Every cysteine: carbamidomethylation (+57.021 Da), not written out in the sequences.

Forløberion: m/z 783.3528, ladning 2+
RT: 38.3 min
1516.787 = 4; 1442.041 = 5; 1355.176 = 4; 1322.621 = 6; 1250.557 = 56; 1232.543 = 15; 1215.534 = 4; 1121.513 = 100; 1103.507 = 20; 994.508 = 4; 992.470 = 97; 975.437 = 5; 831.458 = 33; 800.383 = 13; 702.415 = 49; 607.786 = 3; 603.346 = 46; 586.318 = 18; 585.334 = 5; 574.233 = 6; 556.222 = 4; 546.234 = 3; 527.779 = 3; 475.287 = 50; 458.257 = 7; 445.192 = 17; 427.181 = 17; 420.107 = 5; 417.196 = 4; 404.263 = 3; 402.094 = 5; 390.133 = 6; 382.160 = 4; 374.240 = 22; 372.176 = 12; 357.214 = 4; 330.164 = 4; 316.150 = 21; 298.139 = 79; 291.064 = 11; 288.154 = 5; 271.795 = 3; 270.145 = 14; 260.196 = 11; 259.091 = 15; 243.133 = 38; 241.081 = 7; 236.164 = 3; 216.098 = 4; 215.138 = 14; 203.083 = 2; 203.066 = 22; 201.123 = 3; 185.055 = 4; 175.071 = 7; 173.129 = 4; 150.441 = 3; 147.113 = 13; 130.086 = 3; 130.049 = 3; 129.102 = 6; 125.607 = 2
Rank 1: DSLEECEVQ(deam)TNLK
Reliability: 99%
Modifications: deamidation on Q9
Elemental formula: C63H104N16O28S
Calculated monoisotopic mass: 1564.6927 Da
Precursor error: -1.0 ppm
Share of listed intensity explained: 74%
Cleavages seen: 8 of 12
Protein: Zinc finger B-box domain-containing protein 1 (ZBBX, A8MT70)
Species: Homo sapiens
Order not shown by the fragments: D1-S2, C6-Q9
Explained peaks:
129.102 → y1-H2O
130.086 → y1-NH3
147.113 → y1
173.129 → internal-SL-CO
175.071 → a2
185.055 → b2-H2O
201.123 → internal-SL
203.066 → b2
215.138 → internal-LE-CO
216.098 → internal-TN
241.081 → internal-EE-H2O
243.133 → internal-LE
259.091 → internal-EE
260.196 → y2
288.154 → a3
298.139 → b3-H2O
316.150 → b3
330.164 → internal-SLE
357.214 → y3-NH3
372.176 → internal-LEE
374.240 → y3
417.196 → a4
427.181 → b4-H2O
445.192 → b4
458.257 → y4-NH3
475.287 → y4
556.222 → b5-H2O
574.233 → b5
586.318 → y5-H2O
975.437 → y8-NH3
992.470 → y8
1103.507 → y9-H2O
1121.513 → y9
1232.543 → y10-H2O
1250.557 → y10

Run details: The material is from Homo sapiens. The protease used was trypsin. Fragmented by HCD.